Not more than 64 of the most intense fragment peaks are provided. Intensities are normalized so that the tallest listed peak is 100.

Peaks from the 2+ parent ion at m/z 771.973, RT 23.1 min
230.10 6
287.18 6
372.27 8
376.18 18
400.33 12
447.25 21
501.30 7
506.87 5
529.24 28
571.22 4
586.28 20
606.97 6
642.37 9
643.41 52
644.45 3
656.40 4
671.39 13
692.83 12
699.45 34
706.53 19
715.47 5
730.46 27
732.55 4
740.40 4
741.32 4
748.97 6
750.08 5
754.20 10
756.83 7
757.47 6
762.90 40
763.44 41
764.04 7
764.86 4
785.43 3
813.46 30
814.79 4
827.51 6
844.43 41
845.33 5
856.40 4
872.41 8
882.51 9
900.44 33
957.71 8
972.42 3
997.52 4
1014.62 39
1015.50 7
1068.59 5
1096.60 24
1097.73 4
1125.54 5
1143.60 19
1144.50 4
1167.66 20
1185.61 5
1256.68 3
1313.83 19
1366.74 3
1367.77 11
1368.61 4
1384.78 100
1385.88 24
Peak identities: [(376.18, "y1"), (447.25, "y2"), (643.41, "y4"), (730.46, "y5"), (844.43, "y6"), (957.71, "y7"), (1014.62, "y8"), (1143.60, "y9"), (1256.68, "y10"), (287.18, "b1"), (400.33, "b2"), (529.24, "b3"), (586.28, "b4"), (699.45, "b5"), (813.46, "b6"), (900.44, "b7"), (1096.60, "b9"), (1167.66, "b10"), (827.51, "y6-NH3"), (1125.54, "y9-H2O"), (882.51, "b7-H2O"), (372.27, "a2"), (501.30, "a3"), (671.39, "a5"), (785.43, "a6"), (1068.59, "a9"), (762.90, "precursor-H2O++"), (644.45, "y4 isotope"), (845.33, "y6 isotope"), (1015.50, "y8 isotope"), (1097.73, "b9 isotope"), (1144.50, "y9 isotope")]
Matches:
  (tmt)-GLEGINSPVAK(tmt) (confident, 99%)
Modifications: a TMT 6/10/11-plex tag on the N-terminus and a TMT 6/10/11-plex tag on K11; Molecular formula: C63[13C]8H121N15[15N]2O20; Matched intensity: 61%; Bond coverage: 9 of 10; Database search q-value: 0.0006; Protein: Aspartate--tRNA ligase (aspS, Q8XCI7); Protein positions: 360-370; Taxon: Escherichia coli; Residues whose order the peaks leave open: P8-V9

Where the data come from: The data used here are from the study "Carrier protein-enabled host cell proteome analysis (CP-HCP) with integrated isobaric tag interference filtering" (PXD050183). The origin of the sample is Escherichia coli. Sample conditions: strain: DH5-alpha; material: cell lysate digest; medium: LB broth. Digestion of the proteins employed trypsin. Mass spectrometer Orbitrap Fusion, fragmentation CID. Fragment tolerance: 0.5 m/z.